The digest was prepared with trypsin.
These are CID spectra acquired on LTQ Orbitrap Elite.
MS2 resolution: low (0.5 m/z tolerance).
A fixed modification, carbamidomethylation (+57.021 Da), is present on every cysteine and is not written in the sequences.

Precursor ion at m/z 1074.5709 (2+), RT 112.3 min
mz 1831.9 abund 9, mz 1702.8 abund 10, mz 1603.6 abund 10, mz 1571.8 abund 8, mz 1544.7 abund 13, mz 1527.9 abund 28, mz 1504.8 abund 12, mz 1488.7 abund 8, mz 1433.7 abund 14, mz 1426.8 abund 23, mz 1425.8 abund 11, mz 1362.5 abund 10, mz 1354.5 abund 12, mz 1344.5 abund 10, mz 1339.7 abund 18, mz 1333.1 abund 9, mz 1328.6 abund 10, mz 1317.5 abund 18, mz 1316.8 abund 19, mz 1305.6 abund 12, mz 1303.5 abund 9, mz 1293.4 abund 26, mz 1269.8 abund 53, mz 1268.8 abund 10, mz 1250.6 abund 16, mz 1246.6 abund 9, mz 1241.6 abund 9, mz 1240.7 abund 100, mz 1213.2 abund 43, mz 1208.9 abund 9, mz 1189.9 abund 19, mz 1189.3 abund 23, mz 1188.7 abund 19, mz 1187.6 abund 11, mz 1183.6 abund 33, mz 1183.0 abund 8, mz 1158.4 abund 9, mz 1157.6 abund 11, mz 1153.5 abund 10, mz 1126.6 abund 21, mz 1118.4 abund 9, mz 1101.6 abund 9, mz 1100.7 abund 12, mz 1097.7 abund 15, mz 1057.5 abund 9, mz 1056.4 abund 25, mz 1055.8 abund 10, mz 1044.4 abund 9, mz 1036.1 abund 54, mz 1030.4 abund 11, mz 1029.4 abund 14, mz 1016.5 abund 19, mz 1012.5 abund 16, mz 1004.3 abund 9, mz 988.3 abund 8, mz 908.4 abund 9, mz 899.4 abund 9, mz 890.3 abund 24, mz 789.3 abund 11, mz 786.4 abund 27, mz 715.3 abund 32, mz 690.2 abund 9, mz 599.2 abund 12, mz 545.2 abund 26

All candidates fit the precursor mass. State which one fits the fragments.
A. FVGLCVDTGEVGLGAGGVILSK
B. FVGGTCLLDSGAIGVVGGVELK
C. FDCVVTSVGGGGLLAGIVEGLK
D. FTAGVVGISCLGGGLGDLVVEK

C, namely FDCVVTSVGGGGLLAGIVEGLK. The b and y ions that match come to 2 for A, 2 for B, 17 for C and 1 for D.

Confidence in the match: firm
Explained peaks: y(5)+ 545.2 | y(7)+ 715.3 | y(8)+ 786.4 | y(9)+ 899.4 | y(10)+ 1012.5 | y(12)+ 1126.6 | y(13)+ 1183.6 | y(14)+ 1240.7 | y(15)+ 1339.7 | y(16)+ 1426.8 | y(17)+ 1527.9 | b(8)+ 908.4 | b(14)+ 1362.5 | b(15)+ 1433.7 | b(17)+ 1603.6 | b(18)+ 1702.8 | b(19)+ 1831.9 | b(8)-H2O+ 890.3 | b(10)-H2O+ 1004.3 | b(12)-H2O+ 1118.4 | y(14)+ 13C 1241.6